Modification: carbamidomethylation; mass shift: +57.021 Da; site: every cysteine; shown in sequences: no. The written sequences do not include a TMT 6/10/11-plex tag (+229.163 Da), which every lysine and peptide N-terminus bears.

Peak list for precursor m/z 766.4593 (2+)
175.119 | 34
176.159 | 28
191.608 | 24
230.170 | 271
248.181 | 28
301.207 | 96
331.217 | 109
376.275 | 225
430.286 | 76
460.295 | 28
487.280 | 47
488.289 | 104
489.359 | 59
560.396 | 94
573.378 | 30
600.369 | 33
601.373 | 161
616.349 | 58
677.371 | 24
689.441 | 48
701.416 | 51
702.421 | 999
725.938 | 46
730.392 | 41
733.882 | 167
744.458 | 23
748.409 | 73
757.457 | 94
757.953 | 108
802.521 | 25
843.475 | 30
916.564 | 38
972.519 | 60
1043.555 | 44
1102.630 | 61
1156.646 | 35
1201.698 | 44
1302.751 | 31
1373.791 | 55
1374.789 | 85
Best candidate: TVGENLEALK
Reliability: 0.99
Other possibilities: none found
PTMs: only the fixed ones
Calculated monoisotopic mass: 1530.9023 Da
Precursor error: +1.1 ppm
Bond coverage: 8 of 9
Protein's organism: Oceanidesulfovibrio marinus
Interpreted peaks:
y1: 376.275
y2: 489.359
y3: 560.396
y4: 689.441
y5: 802.521
y6: 916.564
y8: 1102.630
y9: 1201.698
b1: 331.217
b2: 430.286
b4: 616.349
b5: 730.392
b6: 843.475
b7: 972.519
b8: 1043.555
b9: 1156.646
parent-H2O^2: 757.457
intact tag: 230.170
parent-H2O^2 isotope: 757.953

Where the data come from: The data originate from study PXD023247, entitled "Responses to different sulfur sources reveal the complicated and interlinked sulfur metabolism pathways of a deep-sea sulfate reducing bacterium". The material is from Oceanidesulfovibrio marinus. Sample conditions: run type: fraction series; strain: CS1; material: cells. The enzyme used for digestion was trypsin. The spectra come from Q Exactive Plus, and fragmentation was by HCD.